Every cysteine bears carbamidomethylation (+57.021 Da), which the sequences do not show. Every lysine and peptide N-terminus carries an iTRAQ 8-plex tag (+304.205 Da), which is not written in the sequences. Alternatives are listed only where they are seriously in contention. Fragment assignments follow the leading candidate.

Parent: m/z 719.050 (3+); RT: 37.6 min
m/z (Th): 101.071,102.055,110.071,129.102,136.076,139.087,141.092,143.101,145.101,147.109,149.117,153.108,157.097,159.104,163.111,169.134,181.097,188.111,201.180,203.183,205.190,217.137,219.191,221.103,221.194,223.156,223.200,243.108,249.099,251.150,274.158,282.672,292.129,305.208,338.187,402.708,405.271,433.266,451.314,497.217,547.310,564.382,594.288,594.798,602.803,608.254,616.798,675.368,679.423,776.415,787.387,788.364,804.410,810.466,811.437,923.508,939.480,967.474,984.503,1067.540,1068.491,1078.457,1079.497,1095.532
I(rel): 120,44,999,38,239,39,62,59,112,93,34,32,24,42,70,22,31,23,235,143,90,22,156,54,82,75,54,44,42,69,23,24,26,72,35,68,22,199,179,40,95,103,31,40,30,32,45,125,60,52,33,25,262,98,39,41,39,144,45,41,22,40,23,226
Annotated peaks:
  101.07 imm Q
  102.06 imm E
  110.07 imm H
  136.08 imm Y
  223.16 int. HL-CO
  243.11 int. NQ
  251.15 int. HL
  292.13 int. YQ
  305.21 cleaved tag
  405.27 a1
  433.27 b1
  451.31 y1
  497.22 int. HLMD
  547.31 b2
  616.80 b7^2
  675.37 b3
  679.42 y3
  776.42 a4
  787.39 b4-NH3
  804.41 b4
  810.47 y4
  939.48 a5
  967.47 b5
  1067.54 a6
  1095.53 b6
Shortlist:
1. QNQEYQHLMDIK 0.99
PTMs: only the fixed ones
Elemental formula: C80[13C]14H151N25[15N]2O28S
Cleavages seen: 10 of 11
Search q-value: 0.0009
Organism: Capra hircus

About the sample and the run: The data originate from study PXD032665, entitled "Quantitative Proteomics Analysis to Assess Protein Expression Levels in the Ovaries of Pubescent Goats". The sample is from Capra hircus. Sample conditions: strain: Anhui white goat; material: ovary; itraq mix: prepubertal and pubertal ovaries. The peptides come from proteins digested with trypsin. Instrument | Q Exactive HF.